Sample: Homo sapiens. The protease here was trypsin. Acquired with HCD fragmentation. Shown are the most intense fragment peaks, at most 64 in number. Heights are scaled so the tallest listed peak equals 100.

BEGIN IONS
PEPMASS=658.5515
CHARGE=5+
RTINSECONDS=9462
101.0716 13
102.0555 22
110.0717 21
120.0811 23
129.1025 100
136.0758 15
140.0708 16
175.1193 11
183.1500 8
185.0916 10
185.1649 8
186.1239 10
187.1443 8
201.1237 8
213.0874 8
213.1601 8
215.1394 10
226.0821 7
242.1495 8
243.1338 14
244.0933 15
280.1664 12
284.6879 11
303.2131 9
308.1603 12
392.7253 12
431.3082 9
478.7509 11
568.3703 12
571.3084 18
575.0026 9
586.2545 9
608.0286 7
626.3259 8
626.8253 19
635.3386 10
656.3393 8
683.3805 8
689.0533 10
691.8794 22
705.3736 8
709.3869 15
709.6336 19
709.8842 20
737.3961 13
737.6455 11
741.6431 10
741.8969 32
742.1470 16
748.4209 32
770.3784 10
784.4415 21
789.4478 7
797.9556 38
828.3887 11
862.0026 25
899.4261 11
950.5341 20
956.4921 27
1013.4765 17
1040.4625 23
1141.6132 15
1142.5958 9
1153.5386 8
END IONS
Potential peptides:
1. (-17.03)-QTLENERGELANEVKVLLQGKGDSEHKRK (0.99)
Monoisotopic mass: 3287.7222 Da | Precursor error: -0.3 ppm | Cleavages seen: 16 of 28 | Protein match: Myosin-9 (MYH9, P35579) | Location: 1220-1248 | Protein's organism: Homo sapiens | Precursor neutral mass: 3287.721 Da
Fragment matches: 101.0716 = Q immonium, 102.0555 = E immonium, 110.0717 = H immonium, 129.1025 = y1-18, 185.0916 = a2, 185.1649 = internal VL-28, 186.1239 = internal GK, 187.1443 = internal TL-28, 213.0874 = b2, 213.1601 = internal VL, 215.1394 = internal TL, 226.0821 = internal EN-18, 242.1495 = internal LQ, 243.1338 = internal LE, 244.0933 = internal EN, 284.6879 = y4(2+), 303.2131 = y2, 308.1603 = b3-18, 392.7253 = y6(2+), 431.3082 = y3, 478.7509 = y8(2+), 568.3703 = y4, 571.3084 = y10(2+), 575.0026 = y15(3+), 608.0286 = y16(3+), 626.3259 = y11-18(2+), 626.8253 = y11-17(2+), 635.3386 = y11(2+), 689.0533 = y18(3+), 691.8794 = y12(2+), 748.4209 = y13(2+), 784.4415 = y6, 789.4478 = y14-17(2+), 797.9556 = y14(2+), 862.0026 = y15(2+), 956.4921 = y8, 1040.4625 = b9, 1141.6132 = y10, 1153.5386 = b10